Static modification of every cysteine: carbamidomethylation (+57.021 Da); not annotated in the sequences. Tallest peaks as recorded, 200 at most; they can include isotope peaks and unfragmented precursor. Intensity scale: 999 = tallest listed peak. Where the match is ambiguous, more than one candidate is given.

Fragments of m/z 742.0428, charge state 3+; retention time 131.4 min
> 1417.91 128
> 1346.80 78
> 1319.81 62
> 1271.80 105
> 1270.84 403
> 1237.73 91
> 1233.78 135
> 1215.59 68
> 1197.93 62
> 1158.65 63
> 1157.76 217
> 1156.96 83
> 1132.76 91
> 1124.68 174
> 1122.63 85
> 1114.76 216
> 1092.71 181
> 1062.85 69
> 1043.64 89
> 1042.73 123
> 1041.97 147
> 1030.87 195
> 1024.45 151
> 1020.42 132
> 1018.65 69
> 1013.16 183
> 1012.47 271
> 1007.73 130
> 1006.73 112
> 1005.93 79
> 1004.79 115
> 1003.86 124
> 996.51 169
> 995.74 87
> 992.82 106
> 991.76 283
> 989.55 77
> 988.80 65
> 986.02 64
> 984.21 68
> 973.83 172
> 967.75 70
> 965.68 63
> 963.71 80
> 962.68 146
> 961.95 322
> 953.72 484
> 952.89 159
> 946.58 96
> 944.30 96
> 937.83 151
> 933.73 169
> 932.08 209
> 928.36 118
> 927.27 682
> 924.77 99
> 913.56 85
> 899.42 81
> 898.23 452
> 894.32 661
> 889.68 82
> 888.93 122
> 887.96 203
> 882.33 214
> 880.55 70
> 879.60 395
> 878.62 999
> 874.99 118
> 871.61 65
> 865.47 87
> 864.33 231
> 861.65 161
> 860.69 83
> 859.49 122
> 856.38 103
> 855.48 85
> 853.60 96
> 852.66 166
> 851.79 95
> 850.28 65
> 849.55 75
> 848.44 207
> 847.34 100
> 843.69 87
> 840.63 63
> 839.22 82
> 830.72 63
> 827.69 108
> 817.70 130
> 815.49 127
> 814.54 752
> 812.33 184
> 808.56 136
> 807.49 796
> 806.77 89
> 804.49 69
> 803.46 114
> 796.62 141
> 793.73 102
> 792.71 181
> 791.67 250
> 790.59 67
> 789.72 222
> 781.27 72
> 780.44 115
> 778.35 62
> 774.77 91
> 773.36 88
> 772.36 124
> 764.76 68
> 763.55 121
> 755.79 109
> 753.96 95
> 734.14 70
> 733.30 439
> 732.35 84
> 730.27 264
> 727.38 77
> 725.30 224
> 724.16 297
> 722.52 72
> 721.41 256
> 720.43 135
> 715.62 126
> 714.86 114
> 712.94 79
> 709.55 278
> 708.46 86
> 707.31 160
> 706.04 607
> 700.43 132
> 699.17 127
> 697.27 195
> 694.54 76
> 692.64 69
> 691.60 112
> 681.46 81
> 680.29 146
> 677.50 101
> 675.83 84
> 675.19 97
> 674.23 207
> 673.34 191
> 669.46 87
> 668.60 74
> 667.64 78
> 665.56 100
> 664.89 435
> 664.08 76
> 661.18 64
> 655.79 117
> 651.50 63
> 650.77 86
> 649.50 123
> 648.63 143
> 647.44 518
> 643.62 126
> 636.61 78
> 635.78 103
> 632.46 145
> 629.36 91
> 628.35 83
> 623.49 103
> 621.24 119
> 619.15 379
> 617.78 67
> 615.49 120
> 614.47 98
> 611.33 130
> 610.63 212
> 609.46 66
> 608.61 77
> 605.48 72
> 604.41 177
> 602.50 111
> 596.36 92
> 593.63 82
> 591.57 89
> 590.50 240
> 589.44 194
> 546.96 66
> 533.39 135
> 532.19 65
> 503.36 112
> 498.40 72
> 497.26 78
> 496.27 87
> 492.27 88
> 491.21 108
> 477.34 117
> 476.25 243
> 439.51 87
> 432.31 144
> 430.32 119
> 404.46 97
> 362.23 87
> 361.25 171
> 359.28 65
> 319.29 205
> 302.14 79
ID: GMLGAN[+0.9840]GIVGGGFTLACGSALTAK
ID confidence: 95%
Runners-up: none
Formula: C95H158N26O31S2 | Theoretical neutral mass: 2223.1028 Da | Bonds covered: 16 of 23 | Protein: Acetoin:2,6-dichlorophenolindophenol oxidoreductase subunit alpha (acoA, O31404) | Protein's organism: Bacillus subtilis | Neutral mass: 2223.107 Da
Ions assigned: [(319.29, "y3"), (432.31, "y4"), (503.36, "y5"), (590.50, "y6"), (647.44, "y7"), (807.49, "y8"), (878.62, "y9"), (1092.71, "y11"), (546.96, "y11 2+"), (677.50, "y14 2+"), (706.04, "y15 2+"), (840.63, "y18 2+"), (898.23, "y19 2+"), (933.73, "y20 2+"), (961.95, "y21 2+"), (1018.65, "y22 2+"), (359.28, "b4"), (430.32, "b5"), (814.54, "b9"), (871.61, "b10"), (1132.76, "b13"), (1233.78, "b14"), (1346.80, "b15"), (1417.91, "b16"), (709.55, "b16 2+"), (789.72, "b17 2+"), (861.65, "b19 2+"), (953.72, "b21 2+"), (664.89, "b15-H2O 2+"), (591.57, "y6 13C"), (648.63, "y7 13C"), (808.56, "y8 13C"), (815.49, "b9 13C"), (879.60, "y9 13C")]

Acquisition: The sample was taken from Bacillus subtilis subsp. subtilis str. 168. The sample: strain: 168 trp+; material: cells; extract: trypsin digest; method: LTQ Orbitrap Elite, CID. The proteins had been digested by trypsin. Precursors were fragmented using CID. Fragment m/z values are accurate only to about 0.5.